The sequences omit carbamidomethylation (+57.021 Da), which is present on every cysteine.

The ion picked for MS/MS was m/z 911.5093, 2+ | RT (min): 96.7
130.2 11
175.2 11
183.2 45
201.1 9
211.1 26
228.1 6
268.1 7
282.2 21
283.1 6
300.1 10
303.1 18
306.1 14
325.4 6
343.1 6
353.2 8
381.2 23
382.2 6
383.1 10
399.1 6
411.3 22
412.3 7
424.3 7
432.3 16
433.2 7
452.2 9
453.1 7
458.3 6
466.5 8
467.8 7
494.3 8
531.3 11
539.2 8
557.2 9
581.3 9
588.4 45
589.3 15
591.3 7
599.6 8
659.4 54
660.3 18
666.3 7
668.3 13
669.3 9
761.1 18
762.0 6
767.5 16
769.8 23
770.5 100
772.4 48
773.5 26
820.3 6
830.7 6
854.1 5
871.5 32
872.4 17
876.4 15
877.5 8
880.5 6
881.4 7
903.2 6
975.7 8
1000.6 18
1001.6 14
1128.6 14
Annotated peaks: 175.2 -> y1 +R, 303.1 -> y3 +GA, 432.3 -> y4 +E, 531.3 -> y5 +V, 588.4 -> y6 +G, 659.4 -> y7 +A, 772.4 -> y8 +L, 871.5 -> y9 +V, 1000.6 -> y10 +E, 1128.6 -> y11 +Q, 381.2 -> b4, 494.3 -> b5 +I, 228.1 -> y2-H2O, 761.1 -> y15-H2O++, 353.2 -> a4, 666.3 -> a7, 382.2 -> b4 isotope, 589.3 -> y6 isotope, 660.3 -> y7 isotope, 773.5 -> y8 isotope, 872.4 -> y9 isotope, 1001.6 -> y10 isotope
Peptide: LGIPIAEQEVLAGVEGAR (99%)
Precursor error: +2.4 ppm
Intensity explained: 45%
Bonds covered: 12 of 17
Observed mass: 1821.004 Da

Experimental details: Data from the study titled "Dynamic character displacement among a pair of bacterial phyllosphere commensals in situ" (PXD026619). Species listed for the study: Rhizobium sp. Leaf68 and Sphingomonas sp. Leaf257. Two leaf commensal bacteria, Sphingomonas Leaf257 and Rhizobium Leaf68, were recovered from Arabidopsis phyllosphere after mono- or co-colonization and their proteomes compared. Growth on agar served as a reference to in planta conditions. The aim was to test whether co-occurrence shifts proteome allocation. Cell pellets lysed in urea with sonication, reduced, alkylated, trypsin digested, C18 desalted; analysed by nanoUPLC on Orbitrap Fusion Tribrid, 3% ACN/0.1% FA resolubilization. Proteins were cut into peptides with trypsin. The measurements used Orbitrap Fusion as the mass spectrometer and HCD for fragmentation. Fragment masses are of low resolution, good to about 0.5 m/z.